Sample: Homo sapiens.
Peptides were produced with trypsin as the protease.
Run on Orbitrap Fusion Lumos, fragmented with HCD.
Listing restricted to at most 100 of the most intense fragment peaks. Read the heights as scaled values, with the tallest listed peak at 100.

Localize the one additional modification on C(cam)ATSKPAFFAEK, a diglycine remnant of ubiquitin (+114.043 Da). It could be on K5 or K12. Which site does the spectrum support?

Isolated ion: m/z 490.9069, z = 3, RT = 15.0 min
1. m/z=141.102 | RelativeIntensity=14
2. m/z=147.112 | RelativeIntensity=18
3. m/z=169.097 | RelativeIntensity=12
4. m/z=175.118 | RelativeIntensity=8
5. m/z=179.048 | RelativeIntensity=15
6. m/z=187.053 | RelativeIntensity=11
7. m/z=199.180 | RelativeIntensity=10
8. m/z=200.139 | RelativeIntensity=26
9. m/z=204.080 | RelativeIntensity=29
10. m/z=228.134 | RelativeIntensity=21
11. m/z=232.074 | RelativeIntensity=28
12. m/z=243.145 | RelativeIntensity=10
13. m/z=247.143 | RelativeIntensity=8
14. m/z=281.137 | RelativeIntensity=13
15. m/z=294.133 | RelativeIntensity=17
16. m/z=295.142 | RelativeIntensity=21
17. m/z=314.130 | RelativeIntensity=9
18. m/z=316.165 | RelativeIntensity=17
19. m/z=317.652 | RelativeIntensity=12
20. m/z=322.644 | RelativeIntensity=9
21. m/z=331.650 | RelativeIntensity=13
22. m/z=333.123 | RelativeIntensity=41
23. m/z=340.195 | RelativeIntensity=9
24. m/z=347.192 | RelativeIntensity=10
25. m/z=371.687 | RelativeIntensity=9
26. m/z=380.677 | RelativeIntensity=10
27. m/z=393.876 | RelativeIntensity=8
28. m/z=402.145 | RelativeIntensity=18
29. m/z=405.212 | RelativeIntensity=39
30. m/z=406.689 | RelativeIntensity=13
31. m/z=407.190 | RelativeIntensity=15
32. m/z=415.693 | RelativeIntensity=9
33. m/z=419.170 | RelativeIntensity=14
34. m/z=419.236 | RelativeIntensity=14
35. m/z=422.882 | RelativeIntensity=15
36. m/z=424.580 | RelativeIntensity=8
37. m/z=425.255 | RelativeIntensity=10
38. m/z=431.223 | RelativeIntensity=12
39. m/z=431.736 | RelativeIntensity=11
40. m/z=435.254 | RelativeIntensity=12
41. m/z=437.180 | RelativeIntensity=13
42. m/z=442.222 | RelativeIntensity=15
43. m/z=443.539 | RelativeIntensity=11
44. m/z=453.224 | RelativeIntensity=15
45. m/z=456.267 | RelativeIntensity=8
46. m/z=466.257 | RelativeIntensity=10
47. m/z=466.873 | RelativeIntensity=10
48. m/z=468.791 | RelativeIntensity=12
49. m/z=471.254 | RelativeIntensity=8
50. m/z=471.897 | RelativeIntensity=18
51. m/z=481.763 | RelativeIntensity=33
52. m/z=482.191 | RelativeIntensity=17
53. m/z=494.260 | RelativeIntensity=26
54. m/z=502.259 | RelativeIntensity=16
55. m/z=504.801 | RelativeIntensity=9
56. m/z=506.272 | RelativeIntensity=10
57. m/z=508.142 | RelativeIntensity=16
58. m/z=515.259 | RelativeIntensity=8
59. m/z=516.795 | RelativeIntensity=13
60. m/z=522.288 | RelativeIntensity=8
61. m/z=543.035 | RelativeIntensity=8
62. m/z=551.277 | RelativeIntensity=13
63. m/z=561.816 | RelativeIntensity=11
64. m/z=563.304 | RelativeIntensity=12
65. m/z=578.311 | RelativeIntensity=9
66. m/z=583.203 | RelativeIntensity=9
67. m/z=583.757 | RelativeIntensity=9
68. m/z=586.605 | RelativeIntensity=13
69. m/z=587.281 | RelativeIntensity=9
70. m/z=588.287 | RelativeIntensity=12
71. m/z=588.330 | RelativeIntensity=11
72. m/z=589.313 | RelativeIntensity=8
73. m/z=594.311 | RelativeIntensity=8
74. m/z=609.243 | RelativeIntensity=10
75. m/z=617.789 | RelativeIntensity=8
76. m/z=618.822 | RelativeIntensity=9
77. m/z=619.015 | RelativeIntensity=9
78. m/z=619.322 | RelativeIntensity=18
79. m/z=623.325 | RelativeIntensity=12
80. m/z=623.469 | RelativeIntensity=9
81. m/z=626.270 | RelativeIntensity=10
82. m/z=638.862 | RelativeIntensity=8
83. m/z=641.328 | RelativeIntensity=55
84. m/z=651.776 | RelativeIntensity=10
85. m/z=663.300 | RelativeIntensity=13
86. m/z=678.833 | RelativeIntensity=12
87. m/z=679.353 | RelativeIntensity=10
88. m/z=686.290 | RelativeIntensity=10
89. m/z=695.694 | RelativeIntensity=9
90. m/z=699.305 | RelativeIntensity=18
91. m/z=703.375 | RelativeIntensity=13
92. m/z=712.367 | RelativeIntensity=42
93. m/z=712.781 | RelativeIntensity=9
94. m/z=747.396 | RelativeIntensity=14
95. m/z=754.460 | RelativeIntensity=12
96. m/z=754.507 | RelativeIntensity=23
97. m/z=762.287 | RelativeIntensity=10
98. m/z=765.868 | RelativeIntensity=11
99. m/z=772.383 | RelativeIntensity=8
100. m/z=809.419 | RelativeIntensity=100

The modification is placed on K5, which gives C(cam)ATSK(gg)PAFFAEK. A fit to y5 at 641.328, y6 at 712.367 and y7 at 809.419 is obtained with K5 and not with K12.

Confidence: 99%
Labelled peaks: {"147.112": "y1", "204.080": "a2", "232.074": "b2", "316.165": "internal PAF", "322.644": "b5-18^2", "331.650": "b5^2", "333.123": "b3", "347.192": "y3", "402.145": "b4-18", "405.212": "y7^2", "406.689": "b7-18^2", "415.693": "b7^2", "431.223": "internal TSK(gg)", "494.260": "y4", "502.259": "internal ATSK(gg)", "641.328": "y5", "712.367": "y6", "809.419": "y7"}